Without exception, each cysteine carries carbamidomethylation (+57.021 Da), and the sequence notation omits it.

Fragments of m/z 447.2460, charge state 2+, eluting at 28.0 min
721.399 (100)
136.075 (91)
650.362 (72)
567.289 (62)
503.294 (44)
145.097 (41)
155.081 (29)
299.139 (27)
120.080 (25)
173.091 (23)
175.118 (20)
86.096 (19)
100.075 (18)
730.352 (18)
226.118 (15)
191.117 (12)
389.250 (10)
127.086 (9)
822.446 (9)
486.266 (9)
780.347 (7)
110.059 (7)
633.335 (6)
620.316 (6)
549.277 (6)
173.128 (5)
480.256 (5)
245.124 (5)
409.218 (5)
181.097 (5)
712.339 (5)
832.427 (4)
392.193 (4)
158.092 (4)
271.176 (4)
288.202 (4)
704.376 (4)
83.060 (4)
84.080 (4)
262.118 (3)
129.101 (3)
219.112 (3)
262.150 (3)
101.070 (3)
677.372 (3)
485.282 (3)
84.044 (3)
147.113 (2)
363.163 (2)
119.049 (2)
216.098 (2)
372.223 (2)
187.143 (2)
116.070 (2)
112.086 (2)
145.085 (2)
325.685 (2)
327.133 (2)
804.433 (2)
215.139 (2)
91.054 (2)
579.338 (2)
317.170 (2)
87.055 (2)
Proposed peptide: ATAFNTLR
Match confidence: very strong
Intensity explained: 60% | Cleavages seen: 7 of 7 | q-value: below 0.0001 | Species: Toxoplasma gondii | Observed mass: 892.477 Da
Peak labels: y1+ = 175.12, y2+ = 288.20, y3+ = 389.25, y4+ = 503.29, y5+ = 650.36, y5++ = 325.69, y6+ = 721.40, y7+ = 822.45, b2+ = 173.09, y1-NH3+ = 158.09, y2-NH3+ = 271.18, y3-NH3+ = 372.22, y4-H2O+ = 485.28, y4-NH3+ = 486.27, y5-NH3+ = 633.34, y5-NH3++ = 317.17, y6-NH3+ = 704.38, y7-H2O+ = 804.43, b2-H2O+ = 155.08, b3-H2O+ = 226.12, a2+ = 145.10, int TL-CO = 187.14, int AF-CO = 191.12, int TL = 215.14, int NT = 216.10, int AF = 219.11, int FN = 262.12, int FNT = 363.16, immonium L/I = 86.10, immonium N = 87.06, immonium R-NH3 = 112.09, immonium F = 120.08
Probably co-isolated: YYSAFSR, charge 2, m/z 447.21; its peaks: y2+ = 262.15, b2+ = 327.13, y3+ = 409.22, y4+ = 480.26, y5+ = 567.29, y6+ = 730.35

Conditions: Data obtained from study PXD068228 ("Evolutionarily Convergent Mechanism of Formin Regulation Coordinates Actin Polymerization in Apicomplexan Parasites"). The sample originates from Toxoplasma gondii ME49. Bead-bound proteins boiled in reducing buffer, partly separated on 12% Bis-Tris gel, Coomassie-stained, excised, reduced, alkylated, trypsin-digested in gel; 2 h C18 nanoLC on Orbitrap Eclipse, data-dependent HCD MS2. Peptides were produced with trypsin as the protease. Instrument | Orbitrap Eclipse.